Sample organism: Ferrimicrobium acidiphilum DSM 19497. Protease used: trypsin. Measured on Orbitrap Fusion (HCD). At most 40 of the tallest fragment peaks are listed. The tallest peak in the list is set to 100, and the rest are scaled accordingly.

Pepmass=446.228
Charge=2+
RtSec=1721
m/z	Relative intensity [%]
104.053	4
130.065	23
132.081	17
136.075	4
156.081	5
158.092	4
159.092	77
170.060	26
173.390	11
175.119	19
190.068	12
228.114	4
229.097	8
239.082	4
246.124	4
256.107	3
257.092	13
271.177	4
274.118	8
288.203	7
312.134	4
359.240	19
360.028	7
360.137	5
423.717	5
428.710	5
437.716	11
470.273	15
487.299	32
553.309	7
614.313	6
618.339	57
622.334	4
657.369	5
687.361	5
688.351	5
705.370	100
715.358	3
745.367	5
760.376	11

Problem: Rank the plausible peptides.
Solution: WSMQALR
Assignment confidence: near certain
Lower-ranked matches: nothing close

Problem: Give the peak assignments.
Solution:
705.370,y6
159.092,Imm-W
618.339,y5
487.299,y4
359.240,y3
175.119,y1
470.273,y4-NH3
437.716,precursor-NH3 2+
274.118,b2
288.203,y2
687.361,y6-H2O
688.351,y6-NH3
246.124,a2
158.092,y1-NH3
271.177,y2-NH3
104.053,Imm-M
256.107,b2-H2O

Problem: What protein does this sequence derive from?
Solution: L-2,4-diaminobutyrate decarboxylase (ddc, A0A0D8FQK6), residues 407 to 413.

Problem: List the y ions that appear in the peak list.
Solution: y1, y2, y3, y4, y5 and y6.